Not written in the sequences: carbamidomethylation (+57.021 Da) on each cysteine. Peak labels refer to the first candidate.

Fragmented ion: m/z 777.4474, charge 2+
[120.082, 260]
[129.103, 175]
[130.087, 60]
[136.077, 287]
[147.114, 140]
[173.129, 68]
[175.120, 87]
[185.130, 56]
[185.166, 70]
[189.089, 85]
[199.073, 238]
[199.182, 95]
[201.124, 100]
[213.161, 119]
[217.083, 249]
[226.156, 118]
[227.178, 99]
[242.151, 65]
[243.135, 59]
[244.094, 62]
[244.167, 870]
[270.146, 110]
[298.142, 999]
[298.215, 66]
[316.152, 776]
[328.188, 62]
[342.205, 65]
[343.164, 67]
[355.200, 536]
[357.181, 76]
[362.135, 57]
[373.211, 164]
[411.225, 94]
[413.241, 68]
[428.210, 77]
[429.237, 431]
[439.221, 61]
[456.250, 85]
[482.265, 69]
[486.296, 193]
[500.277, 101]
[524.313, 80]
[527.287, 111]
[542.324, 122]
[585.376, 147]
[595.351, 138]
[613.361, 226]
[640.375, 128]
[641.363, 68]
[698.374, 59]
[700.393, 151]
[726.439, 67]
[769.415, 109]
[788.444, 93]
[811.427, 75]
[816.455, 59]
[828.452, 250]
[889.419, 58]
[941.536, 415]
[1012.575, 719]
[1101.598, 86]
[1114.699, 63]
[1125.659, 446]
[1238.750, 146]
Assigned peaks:
- b3-H2O, 298.14
- y2, 244.17
- b3, 316.15
- y9, 1012.58
- y3-H2O, 355.20
- y10, 1125.66
- b4, 429.24
- y8, 941.54
- y7, 828.45
- b2, 217.08
- b2-H2O, 199.07
- b6, 613.36
- y4, 486.30
- y1-H2O, 129.10
- y3, 373.21
- y6, 700.39
- y11, 1238.75
- y1, 147.11
- b6-H2O, 595.35
- b5, 542.32
- internal-VL, 213.16
- y2-H2O, 226.16
- internal-TV, 201.12
- internal-LL, 227.18
- internal-LL-CO, 199.18
- b4-H2O, 411.23
- internal-LQDV, 456.25
- a2, 189.09
- b5-H2O, 524.31
- internal-LQD, 357.18
- y7-NH3, 811.43
- internal-VL-CO, 185.17
- internal-TV-CO, 173.13
- internal-QDV, 343.16
- b7, 726.44
- internal-LLA, 298.22
- internal-LQ, 242.15
- internal-VLE, 342.21
- internal-QD, 244.09
- internal-DVL, 328.19
- y1-NH3, 130.09
- internal-LE, 243.14
- internal-LA, 185.13
Assignment: DTVLLALQDVLEPK
Confidence in the match: very high
Modified residues: none
Mass error: +5.8 ppm
Explained intensity: 81%
Measured neutral mass: 1552.880 Da
Residues the ladder does not order: D1-T2, D9-V10

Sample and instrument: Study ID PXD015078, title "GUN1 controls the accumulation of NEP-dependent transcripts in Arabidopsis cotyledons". The analysed material came from Arabidopsis thaliana. Sample conditions: strain: Col-0; genotype: wild type; material: seedlings (cotyledons); treatment: lincomycin; time: 6 days after sowing; extract: soluble protein fraction. Enzyme used for proteolysis: trypsin. Acquired on Q Exactive.